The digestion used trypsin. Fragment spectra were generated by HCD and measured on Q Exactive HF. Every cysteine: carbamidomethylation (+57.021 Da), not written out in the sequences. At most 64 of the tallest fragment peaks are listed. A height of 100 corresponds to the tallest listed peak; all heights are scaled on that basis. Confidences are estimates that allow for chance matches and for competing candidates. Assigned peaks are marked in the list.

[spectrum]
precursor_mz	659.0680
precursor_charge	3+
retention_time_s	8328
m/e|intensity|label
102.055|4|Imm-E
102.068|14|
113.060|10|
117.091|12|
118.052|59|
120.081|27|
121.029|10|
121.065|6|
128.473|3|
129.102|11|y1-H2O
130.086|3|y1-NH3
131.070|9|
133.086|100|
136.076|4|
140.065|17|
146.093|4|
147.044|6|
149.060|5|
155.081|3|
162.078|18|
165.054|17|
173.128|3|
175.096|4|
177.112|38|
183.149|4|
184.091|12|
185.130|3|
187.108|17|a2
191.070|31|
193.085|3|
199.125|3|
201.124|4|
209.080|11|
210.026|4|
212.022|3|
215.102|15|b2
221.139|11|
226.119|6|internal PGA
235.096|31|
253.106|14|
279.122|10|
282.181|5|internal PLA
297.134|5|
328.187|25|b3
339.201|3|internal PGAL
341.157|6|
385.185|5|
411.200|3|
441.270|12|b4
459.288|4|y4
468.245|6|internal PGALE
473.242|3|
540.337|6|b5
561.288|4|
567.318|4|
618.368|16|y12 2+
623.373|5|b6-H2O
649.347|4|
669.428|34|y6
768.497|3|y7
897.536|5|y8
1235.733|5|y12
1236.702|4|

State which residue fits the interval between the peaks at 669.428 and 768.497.
It works out to 99.069, which fits valine (V) (residue mass 99.068).

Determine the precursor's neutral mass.
1974.182 Da [(m/z − 1.00728) × 3].

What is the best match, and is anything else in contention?
DVLLVTVPGALEVPLALQK, 99%

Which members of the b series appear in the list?
b2, b3, b4 and b5.

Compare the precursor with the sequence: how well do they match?
The theoretical m/z is 659.0661, which gives an error of +2.9 ppm.